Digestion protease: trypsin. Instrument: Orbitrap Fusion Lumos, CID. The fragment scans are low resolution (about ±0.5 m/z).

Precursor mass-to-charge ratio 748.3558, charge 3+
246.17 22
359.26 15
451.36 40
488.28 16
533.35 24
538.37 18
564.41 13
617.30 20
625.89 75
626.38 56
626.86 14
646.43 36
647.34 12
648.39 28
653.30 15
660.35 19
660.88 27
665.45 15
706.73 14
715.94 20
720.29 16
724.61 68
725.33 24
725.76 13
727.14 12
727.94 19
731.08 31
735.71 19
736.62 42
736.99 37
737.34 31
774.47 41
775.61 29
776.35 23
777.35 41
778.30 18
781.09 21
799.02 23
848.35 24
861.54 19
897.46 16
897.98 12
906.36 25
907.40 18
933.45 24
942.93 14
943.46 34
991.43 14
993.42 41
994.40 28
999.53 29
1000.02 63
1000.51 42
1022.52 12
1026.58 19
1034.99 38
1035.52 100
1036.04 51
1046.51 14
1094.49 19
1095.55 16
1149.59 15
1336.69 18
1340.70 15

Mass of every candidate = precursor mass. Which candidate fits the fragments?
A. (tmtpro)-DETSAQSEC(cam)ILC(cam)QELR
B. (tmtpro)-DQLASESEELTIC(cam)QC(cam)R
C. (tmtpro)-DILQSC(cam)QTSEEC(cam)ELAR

Selected: C, (tmtpro)-DILQSC(cam)QTSEEC(cam)ELAR. A count of matched b and y ions gives 2 for A, 4 for B and 15 for C.

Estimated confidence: 99%
Peak annotations: 246.17 = y2, 359.26 = y3, 488.28 = y4, 533.35 = b2, 625.89 = b8²⁺, 646.43 = b3, 647.34 = b3 M+1, 648.39 = y5, 660.35 = b9-H2O²⁺, 735.71 = y12²⁺, 774.47 = b4, 777.35 = y6, 778.30 = y6 M+1, 861.54 = b5, 906.36 = y7, 907.40 = y7 M+1, 942.93 = b13²⁺, 993.42 = y8, 994.40 = y8 M+1, 999.53 = b14²⁺, 1034.99 = b15²⁺, 1094.49 = y9, 1095.55 = y9 M+1, 1149.59 = b7